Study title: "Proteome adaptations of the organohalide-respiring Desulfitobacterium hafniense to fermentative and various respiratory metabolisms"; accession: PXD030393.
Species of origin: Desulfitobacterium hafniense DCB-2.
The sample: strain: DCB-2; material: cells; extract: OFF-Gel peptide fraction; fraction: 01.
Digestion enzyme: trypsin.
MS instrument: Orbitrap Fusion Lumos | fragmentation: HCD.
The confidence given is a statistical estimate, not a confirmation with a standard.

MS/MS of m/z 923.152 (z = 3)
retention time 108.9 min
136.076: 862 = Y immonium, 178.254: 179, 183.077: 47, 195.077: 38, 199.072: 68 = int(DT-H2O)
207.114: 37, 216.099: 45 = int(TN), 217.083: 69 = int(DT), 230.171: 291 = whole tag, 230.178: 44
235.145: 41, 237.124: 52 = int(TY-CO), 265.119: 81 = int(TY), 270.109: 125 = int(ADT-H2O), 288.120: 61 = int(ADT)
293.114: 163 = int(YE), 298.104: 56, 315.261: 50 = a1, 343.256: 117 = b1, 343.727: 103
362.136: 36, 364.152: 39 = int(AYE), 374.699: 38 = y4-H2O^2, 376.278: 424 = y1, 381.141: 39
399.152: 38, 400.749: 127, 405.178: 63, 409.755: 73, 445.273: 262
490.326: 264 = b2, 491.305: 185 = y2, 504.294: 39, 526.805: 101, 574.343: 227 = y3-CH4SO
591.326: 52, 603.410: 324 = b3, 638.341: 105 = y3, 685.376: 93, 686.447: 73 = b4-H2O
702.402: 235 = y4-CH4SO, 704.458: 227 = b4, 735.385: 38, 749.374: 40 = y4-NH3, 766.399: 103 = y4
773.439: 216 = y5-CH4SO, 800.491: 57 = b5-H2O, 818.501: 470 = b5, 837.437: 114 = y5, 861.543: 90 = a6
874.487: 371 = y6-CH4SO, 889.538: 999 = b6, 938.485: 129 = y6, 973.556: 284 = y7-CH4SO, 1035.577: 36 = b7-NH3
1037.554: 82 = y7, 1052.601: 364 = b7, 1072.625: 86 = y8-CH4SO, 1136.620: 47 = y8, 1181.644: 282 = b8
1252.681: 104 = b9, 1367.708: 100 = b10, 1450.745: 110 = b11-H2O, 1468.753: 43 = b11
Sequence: (tmt)-IFITNAYEADTYVVTAQM(ox)DK(tmt), near certain, 99%
Molecular formula: C119[13C]8H197N25[15N]2O39S
Calculated mass: 2766.4192 Da
Protein match: Acyl-CoA dehydrogenase domain protein (Dhaf_2863, B8FXG7)
Stretches of unproven order: none